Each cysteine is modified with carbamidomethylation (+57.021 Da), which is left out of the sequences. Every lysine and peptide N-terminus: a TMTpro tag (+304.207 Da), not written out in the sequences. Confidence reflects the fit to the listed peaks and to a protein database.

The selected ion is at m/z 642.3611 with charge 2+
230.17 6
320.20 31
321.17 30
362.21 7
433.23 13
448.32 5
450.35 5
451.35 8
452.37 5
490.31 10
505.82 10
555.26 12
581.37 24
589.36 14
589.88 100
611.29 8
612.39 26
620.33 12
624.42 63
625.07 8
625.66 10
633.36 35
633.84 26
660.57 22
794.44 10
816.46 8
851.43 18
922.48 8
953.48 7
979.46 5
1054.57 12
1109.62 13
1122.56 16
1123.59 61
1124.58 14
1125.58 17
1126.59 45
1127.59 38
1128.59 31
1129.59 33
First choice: GAGPGTAHGVR
Conf.: confident
Elemental formula: C48[13C]7H91N17[15N]2O16; Intensity explained: 20%; Cleavages seen: 7 of 10; Protein match: 3-oxoacyl-[acyl-carrier protein] reductase (KY5_0707, A0A291Q2K7); Taxon: Streptomyces formicae; Observed mass: 1282.708 Da
Fragment matches:
mz,ion
633.36,precursor-H2O^2
851.43,y9
1109.62,b10
433.23,b2
555.26,b10^2
505.82,b9^2
490.31,b3
794.44,y8
922.48,y10
816.46,b7
451.35,y4-NH3
362.21,b1
953.48,b8
450.35,y4-H2O

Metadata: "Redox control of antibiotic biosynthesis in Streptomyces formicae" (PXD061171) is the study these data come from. Sample origin: Streptomyces formicae. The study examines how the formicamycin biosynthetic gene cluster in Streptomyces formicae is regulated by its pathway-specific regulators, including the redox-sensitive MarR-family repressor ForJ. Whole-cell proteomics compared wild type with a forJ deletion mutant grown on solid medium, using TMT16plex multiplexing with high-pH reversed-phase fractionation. Conditions of this sample: material: whole-cell biomass; medium: SFM agar; time: 5 days growth. Enzyme: trypsin. Acquisition: CID on Orbitrap Eclipse. The fragment scans are low resolution (about ±0.5 m/z).